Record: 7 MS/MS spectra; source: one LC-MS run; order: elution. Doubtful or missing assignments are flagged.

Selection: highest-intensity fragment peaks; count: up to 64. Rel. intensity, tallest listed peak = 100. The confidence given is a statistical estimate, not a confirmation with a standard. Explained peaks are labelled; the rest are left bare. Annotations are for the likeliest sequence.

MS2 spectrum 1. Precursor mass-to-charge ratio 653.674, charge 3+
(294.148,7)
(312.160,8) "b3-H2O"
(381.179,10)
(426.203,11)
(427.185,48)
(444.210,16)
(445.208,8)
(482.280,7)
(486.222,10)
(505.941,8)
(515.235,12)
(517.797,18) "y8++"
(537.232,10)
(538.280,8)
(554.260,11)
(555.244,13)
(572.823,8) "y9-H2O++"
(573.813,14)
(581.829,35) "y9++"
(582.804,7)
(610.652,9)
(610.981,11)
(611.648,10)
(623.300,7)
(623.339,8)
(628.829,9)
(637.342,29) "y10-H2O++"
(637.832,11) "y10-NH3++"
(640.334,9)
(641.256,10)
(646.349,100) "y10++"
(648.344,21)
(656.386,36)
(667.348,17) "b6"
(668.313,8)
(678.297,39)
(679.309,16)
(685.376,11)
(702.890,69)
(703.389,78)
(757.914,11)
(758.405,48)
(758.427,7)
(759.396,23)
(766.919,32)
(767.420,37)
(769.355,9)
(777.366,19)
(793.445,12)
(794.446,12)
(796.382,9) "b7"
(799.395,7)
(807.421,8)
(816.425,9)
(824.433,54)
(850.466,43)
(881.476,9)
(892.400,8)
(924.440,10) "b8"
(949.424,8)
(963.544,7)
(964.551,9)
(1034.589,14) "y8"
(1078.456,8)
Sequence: TLDTVHEQFILRDTNR with an M+1 precursor (0.25)

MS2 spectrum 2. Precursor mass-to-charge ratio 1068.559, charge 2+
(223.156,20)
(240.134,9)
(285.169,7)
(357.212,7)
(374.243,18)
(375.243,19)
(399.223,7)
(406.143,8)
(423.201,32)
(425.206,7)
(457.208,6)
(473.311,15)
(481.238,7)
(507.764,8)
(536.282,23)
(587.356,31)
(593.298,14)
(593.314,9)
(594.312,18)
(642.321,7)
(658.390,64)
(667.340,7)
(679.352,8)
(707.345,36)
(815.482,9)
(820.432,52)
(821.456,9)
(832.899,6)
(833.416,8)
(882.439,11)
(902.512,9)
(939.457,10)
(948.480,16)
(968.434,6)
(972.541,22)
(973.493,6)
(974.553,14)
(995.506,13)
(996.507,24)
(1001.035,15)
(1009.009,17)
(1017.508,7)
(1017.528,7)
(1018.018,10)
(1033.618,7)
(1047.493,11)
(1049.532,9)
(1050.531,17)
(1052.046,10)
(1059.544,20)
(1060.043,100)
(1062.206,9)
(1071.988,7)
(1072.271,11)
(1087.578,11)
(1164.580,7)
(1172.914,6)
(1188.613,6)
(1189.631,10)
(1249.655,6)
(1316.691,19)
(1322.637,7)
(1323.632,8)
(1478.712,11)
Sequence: unassigned

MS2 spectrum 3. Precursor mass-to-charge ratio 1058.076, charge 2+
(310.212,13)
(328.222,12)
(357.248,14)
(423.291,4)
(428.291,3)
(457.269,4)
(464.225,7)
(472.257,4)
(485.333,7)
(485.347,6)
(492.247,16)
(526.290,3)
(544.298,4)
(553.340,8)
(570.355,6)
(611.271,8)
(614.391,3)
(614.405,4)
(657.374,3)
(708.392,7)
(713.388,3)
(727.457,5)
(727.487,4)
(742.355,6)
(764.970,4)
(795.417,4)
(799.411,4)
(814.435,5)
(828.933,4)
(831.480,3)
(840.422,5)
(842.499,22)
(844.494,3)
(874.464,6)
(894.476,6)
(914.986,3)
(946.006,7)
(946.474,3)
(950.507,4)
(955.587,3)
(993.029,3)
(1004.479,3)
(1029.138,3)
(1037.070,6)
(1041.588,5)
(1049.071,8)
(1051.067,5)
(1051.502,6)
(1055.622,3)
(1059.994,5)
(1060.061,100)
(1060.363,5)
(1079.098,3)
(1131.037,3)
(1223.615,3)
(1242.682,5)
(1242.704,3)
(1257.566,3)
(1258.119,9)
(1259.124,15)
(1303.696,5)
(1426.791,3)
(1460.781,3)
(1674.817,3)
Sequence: unassigned

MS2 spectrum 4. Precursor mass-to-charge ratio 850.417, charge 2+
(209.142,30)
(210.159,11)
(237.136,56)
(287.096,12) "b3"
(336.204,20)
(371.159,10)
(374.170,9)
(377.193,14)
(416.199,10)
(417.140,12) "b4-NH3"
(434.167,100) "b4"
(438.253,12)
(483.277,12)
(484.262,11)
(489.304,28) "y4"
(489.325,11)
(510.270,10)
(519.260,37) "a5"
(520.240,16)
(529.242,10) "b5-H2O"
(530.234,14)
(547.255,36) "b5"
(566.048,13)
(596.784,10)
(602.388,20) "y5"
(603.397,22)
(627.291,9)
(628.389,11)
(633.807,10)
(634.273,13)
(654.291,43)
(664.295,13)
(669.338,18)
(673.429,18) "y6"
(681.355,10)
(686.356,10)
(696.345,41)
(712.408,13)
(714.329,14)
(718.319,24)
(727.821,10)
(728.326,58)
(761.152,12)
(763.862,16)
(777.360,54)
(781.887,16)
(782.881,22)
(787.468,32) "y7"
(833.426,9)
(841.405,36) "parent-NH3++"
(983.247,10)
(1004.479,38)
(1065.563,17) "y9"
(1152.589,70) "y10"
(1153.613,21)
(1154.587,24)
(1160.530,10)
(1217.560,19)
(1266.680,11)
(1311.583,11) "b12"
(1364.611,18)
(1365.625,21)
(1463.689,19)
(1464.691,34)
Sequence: NGDFISDYNAITQIK with an M+1 precursor (0.90)

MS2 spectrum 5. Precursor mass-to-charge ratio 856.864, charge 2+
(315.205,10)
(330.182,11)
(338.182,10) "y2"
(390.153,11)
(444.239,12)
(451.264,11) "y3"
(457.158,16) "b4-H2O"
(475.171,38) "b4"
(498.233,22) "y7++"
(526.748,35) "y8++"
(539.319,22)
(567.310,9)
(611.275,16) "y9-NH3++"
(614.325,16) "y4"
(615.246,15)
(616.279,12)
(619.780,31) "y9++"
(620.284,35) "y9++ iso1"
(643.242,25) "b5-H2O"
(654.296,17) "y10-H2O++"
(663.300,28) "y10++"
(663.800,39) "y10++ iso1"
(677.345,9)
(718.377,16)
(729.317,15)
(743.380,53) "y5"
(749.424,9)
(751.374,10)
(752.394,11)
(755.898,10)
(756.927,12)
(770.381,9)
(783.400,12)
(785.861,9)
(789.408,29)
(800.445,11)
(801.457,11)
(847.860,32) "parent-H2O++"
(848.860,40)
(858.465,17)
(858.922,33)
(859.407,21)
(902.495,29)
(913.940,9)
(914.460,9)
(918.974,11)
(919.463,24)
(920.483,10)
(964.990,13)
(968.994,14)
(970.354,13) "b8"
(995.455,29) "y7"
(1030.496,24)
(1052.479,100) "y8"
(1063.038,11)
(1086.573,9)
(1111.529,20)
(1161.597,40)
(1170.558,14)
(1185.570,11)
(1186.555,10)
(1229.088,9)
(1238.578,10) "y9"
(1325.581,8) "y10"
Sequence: C[Pyro-carbamidomethyl]LMSWGHDEYLYR (0.70)

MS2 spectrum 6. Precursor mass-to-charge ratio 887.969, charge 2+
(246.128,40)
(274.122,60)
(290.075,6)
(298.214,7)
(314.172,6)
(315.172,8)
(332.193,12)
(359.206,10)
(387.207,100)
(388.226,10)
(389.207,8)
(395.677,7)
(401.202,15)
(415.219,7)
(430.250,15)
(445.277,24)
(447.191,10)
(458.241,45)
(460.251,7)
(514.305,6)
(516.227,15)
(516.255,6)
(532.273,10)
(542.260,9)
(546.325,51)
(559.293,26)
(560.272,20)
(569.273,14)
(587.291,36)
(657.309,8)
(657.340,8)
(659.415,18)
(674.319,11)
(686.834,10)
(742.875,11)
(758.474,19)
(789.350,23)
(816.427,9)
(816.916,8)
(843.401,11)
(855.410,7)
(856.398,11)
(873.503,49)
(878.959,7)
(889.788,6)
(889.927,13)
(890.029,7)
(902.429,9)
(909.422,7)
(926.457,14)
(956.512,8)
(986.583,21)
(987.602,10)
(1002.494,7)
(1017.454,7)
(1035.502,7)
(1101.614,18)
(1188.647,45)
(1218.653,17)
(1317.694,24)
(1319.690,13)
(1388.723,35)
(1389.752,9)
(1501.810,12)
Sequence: no peptide assigned

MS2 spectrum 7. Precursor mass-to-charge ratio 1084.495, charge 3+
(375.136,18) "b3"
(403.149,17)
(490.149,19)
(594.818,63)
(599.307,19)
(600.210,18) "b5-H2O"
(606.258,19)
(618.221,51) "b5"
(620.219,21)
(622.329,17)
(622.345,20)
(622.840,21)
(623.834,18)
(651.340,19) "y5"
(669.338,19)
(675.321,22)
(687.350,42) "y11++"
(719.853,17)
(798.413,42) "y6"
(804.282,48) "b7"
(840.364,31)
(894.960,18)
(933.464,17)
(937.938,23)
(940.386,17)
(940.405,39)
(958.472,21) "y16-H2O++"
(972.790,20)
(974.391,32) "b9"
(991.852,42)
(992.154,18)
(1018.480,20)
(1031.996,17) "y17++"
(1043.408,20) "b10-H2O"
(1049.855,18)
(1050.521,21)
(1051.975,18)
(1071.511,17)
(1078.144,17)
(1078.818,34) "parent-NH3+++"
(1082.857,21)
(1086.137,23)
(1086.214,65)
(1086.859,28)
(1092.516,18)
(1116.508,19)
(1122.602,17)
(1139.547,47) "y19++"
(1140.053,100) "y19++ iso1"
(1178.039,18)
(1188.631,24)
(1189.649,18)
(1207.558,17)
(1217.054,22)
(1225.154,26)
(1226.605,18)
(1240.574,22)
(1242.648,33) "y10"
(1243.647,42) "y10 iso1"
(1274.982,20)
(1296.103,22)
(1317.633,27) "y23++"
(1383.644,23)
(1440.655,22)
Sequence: C[Carbamidomethyl]DVDQGEAVSQEFNVEAMPTFVFFK[Carbamidomethyl]DGK (0.30)

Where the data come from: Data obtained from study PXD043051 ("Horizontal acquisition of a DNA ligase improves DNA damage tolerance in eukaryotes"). The sample was taken from Adineta vaga. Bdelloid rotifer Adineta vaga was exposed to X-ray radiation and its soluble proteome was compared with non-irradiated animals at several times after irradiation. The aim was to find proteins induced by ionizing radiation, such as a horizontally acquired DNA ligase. The sample: material: whole animal soluble protein extract. Enzyme: trypsin. The instrument was timsTOF Pro.